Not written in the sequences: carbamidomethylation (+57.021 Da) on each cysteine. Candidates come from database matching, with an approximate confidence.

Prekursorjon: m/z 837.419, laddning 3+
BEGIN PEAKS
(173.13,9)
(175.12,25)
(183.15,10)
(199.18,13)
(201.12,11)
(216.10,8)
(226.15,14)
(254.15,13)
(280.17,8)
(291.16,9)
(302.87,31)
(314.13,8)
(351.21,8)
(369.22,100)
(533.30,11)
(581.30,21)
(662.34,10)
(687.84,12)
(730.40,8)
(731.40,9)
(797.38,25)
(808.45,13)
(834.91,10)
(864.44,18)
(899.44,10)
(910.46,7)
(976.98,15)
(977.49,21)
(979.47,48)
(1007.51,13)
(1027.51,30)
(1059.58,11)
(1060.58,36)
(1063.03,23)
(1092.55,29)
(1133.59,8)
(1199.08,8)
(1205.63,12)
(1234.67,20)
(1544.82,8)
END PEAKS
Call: not identified

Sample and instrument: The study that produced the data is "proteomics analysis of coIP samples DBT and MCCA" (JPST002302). Sample organism: Mus musculus. Experimental condition: genotype: wild type; treatment: anti-MCCA antibody pull-down. Digestion of the proteins employed trypsin. Setup: Q Exactive, HCD.